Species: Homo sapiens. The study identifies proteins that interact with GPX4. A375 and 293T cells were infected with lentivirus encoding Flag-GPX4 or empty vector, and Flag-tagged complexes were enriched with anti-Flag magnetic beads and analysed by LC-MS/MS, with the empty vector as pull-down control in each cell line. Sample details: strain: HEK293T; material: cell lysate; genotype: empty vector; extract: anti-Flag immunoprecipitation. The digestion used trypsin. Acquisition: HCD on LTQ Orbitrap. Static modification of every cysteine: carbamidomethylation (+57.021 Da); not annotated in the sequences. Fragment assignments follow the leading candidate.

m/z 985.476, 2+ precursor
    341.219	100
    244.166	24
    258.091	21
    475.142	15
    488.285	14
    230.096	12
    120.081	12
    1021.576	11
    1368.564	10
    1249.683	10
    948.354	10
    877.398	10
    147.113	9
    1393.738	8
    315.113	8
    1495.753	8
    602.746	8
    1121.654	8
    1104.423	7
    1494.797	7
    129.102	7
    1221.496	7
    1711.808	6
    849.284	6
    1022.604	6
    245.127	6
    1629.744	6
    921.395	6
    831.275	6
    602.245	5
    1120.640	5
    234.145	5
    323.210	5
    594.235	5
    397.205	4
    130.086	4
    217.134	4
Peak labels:
147.113 y1
244.166 y2
341.219 y3
488.285 y4
1629.744 b14
129.102 y1-H2O
130.086 y1-NH3
323.210 y3-H2O
217.134 internal-FP-CO
245.127 internal-FP
120.081 immonium F
Assignment: FESVSADQMTLSWFPPK
How sure: strong, 90%
Modified residues: none
Species: Homo sapiens
Observed mass: 1968.937 Da
Stretches of unproven order: F1-W13